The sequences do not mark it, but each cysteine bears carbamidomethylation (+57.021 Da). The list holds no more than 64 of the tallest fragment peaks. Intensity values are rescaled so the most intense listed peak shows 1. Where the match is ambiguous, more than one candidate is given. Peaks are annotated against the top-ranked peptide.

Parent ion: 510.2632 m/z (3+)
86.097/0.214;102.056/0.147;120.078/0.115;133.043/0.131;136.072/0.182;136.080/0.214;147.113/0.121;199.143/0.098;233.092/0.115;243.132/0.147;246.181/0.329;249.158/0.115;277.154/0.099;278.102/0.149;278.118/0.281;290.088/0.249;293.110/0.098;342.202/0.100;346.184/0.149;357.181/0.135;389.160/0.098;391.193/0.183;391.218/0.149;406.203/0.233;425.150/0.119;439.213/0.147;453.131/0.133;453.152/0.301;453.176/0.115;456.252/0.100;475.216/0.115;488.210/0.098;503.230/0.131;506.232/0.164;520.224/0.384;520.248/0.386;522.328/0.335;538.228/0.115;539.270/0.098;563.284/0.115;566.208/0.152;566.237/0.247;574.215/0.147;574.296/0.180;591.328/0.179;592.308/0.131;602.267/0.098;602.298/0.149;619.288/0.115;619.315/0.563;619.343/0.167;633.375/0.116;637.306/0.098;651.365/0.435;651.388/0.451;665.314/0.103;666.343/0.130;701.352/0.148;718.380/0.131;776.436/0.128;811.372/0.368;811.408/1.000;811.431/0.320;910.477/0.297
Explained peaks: imm L/I = 86.097, imm E = 102.056, imm C(cam) = 133.043, y1 = 147.113, y2 = 246.181, b2 = 278.118, internal-IEV = 342.202, b3 = 391.193, y6^2+ = 406.203, b4 = 520.248, y4 = 522.328, b5 = 619.315, y5 = 651.365, b6-NH3 = 701.352, b6 = 718.380, y6 = 811.408, y7 = 910.477
Matches: {"YNIEVVCEYIVK": "99%"}
Modified residues: only the fixed ones
Elemental formula: C70H109N15O21S
Theoretical neutral mass: 1527.7643 Da
Error: +2.3 ppm
Intensity explained: 40%
Cleavages seen: 9 of 11
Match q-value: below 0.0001
Residues the ladder does not order: Y1-N2, Y9-I10

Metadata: In terms of species, the sample is from Homo sapiens. Peptides were produced with trypsin as the protease. What were the spectra measured on? TripleTOF 5600.